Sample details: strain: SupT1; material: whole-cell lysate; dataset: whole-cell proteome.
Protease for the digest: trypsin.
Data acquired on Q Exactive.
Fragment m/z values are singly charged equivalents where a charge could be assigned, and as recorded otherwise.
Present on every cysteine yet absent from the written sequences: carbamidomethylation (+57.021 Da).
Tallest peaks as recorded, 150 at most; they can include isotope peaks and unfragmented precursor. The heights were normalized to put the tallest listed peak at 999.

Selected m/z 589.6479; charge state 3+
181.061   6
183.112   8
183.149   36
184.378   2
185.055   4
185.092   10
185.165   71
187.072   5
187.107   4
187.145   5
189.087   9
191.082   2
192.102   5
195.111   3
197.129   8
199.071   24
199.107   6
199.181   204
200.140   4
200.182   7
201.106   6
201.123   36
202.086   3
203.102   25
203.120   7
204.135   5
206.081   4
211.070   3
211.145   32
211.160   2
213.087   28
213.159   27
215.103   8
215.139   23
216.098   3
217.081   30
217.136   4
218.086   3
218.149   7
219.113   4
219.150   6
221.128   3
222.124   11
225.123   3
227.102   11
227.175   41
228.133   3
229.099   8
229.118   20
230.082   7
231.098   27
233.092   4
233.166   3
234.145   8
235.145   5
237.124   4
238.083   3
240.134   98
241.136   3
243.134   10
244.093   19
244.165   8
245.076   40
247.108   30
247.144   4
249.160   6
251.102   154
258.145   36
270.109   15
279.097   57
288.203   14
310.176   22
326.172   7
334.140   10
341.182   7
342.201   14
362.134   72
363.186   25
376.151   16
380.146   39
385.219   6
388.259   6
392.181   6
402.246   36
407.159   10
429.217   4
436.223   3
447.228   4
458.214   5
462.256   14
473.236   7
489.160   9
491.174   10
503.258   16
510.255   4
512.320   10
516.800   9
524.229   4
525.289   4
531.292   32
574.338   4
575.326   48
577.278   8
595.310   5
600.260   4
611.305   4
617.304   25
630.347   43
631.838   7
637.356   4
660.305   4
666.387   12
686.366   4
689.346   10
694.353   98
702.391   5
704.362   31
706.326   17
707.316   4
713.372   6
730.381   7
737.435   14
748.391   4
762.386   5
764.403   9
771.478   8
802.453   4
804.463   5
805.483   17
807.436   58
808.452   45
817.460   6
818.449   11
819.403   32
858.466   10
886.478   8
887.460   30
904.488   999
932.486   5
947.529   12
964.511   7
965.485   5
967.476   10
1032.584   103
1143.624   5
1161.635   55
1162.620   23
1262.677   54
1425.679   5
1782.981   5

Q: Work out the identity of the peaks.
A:
904.488 → y7
199.181 → a2
251.102 → internal-DY-CO
1032.584 → y8
240.134 → internal-EK-H2O
694.353 → y5
362.134 → internal-DYT-H2O
807.436 → y6
279.097 → internal-DY
1161.635 → y9
1262.677 → y10
227.175 → b2
380.146 → internal-DYT
201.123 → internal-LD-CO
402.246 → y3
258.145 → internal-EK
183.149 → internal-PL-CO
211.145 → internal-PL
531.292 → y4
704.362 → y11-H2O++
887.460 → y7-NH3
213.087 → internal-TE-H2O
231.098 → internal-TE
203.102 → internal-TE-CO
229.118 → internal-LD
244.093 → internal-EN
288.203 → y2
342.201 → b3
407.159 → internal-YEN
516.800 → y8++
886.478 → y7-H2O
730.381 → internal-PLYENL
631.838 → y10++
200.182 → a2 M+1
713.372 → y11++
385.219 → y3-NH3
392.181 → internal-LDY
1143.624 → y9-H2O
200.140 → internal-NL-CO
241.136 → internal-EK-H2O M+1
228.133 → internal-NL
216.098 → internal-EN-CO

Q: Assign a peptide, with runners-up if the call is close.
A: LLDYTEKPLYENLR [99%]

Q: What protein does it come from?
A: Serine/threonine-protein kinase VRK1 (VRK1, Q99986), residues 308 to 321.

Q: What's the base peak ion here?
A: Ion: y7. m/z: 904.488. Corresponds to the last 7 residues (PLYENLR), charge 1+.

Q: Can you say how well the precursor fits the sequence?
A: m/z (calc) = 589.6490; error = -1.8 ppm.